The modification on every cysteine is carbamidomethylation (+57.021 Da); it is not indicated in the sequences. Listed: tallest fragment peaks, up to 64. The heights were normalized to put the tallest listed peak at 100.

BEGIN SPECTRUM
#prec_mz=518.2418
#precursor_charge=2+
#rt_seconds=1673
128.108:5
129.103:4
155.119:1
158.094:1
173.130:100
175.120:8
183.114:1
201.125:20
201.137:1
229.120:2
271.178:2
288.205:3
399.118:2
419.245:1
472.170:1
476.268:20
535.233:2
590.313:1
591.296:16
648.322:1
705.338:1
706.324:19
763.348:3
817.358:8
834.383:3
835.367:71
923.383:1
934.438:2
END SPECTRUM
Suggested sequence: TVEDN[Deamidated]GMLR
ID confidence: 99%
PTMs: deamidation on N5
Share of listed intensity explained: 91%
Cleavages seen: 8 of 8
Neutral mass: 1034.469 Da
Order taken from the database: none
What each peak is: 175.12 (y1) | 288.21 (y2) | 419.25 (y3) | 476.27 (y4) | 591.30 (y5) | 706.32 (y6) | 835.37 (y7) | 934.44 (y8) | 201.13 (b2) | 158.09 (y1-NH3) | 271.18 (y2-NH3) | 817.36 (y7-H2O) | 183.11 (b2-H2O) | 173.13 (a2) | 229.12 (internal-VE)

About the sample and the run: Enzyme: trypsin. Precursors were fragmented using HCD; instrument: Orbitrap Exploris 480.